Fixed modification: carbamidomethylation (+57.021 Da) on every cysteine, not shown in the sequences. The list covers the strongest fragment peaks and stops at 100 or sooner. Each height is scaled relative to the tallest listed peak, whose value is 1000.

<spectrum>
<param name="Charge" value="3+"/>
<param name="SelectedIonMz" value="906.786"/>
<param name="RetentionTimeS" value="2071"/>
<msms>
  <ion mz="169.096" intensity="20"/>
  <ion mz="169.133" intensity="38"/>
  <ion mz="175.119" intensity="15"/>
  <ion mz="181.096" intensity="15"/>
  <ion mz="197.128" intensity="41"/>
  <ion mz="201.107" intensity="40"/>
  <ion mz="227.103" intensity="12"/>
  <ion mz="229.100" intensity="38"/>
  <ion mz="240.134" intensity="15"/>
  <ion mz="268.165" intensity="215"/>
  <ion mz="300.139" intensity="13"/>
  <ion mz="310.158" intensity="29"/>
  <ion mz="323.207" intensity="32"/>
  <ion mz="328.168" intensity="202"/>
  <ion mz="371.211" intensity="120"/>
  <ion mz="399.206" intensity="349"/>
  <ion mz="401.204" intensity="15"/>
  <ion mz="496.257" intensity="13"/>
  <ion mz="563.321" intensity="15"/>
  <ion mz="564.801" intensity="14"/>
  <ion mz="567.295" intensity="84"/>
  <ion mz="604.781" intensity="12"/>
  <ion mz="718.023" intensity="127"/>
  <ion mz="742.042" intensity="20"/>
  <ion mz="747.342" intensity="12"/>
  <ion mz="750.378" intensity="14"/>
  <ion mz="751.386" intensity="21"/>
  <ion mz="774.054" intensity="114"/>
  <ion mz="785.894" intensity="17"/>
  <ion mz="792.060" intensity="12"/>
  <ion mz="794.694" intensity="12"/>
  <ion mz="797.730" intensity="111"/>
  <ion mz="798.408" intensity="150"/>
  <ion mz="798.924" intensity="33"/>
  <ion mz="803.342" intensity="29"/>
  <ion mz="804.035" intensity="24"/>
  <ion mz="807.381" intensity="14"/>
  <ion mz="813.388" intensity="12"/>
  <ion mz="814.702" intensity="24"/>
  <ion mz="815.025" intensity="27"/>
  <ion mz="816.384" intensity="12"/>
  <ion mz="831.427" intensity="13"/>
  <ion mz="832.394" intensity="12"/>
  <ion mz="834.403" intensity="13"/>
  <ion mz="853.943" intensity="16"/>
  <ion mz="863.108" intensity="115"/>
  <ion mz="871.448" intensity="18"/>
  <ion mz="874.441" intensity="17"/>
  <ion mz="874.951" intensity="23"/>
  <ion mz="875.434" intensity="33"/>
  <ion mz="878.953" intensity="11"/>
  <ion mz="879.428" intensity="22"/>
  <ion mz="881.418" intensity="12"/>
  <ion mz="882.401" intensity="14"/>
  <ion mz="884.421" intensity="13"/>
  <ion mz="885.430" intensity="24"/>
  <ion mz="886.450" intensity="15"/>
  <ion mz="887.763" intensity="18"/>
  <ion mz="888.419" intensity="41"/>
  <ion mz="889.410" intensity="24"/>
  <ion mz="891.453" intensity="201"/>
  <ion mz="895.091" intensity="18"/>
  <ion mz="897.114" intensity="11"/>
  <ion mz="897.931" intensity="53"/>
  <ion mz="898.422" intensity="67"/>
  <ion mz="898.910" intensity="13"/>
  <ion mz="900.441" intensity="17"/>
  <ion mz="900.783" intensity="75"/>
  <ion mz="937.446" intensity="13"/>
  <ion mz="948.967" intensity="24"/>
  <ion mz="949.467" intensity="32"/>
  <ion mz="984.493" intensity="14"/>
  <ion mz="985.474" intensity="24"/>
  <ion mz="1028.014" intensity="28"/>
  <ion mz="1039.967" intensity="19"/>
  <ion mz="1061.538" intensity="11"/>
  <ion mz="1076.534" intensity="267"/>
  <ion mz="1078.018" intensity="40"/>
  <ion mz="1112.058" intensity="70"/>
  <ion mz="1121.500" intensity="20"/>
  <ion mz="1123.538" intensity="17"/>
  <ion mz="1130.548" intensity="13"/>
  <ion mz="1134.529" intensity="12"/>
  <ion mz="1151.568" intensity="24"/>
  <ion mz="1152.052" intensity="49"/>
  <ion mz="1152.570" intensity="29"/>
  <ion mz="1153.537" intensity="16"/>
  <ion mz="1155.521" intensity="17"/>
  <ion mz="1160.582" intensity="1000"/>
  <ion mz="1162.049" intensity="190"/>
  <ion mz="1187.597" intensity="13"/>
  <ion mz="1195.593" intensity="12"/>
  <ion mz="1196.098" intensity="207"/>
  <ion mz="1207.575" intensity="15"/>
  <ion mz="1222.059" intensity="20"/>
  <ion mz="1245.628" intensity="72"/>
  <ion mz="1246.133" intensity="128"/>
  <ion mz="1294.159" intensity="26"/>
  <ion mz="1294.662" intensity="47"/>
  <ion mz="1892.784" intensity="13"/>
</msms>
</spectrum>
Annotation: y1 +R 175.119 | y10++ 564.801 | y14++ 798.408 | y16++ +GE 891.453 | y17++ +D 948.967 | y18++ +A 984.493 | y19++ +S 1028.014 | y20++ +P 1076.534 | y21++ +A 1112.058 | y22++ +P 1160.582 | y23++ +A 1196.098 | y23+++ 797.730 | y24++ +V 1245.628 | y25++ +P 1294.159 | y25+++ 863.108 | b2 +MP 229.100 | b3 +V 328.168 | b4 +A 399.206 | b5 +P 496.257 | b6 +A 567.295 | b8 +PS 751.386 | b10 +AD 937.446 | y15-H2O++ 853.943 | y22-H2O++ 1151.568 | y22-NH3++ 1152.052 | y23-NH3++ 1187.597 | b3-H2O 310.158 | a2 201.107 | a4 371.211 | p-H2O+++ 900.783 | int AP 169.096 | int PV-CO 169.133 | int PV 197.128 | int EP 227.103 | int APA 240.134 | int PVA 268.165 | y17++ M+1 949.467 | y24++ M+1 1246.133 | y25++ M+1 1294.662
What it could be: {"MPVAPAPSADGEPLQEQGGGLFHRTR": "99%"}
Modifications: none; Elemental formula: C117H184N36O37S; Matched intensity: 72%; Cleavages seen: 13 of 25; Neutral mass: 2717.336 Da; Order not fixed by the main ion series: G11-E12, P13-E16, Q17-T25

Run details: Experimental condition: run type: standard. Fragmentation was carried out by HCD. These are synthetic peptides, not a digest.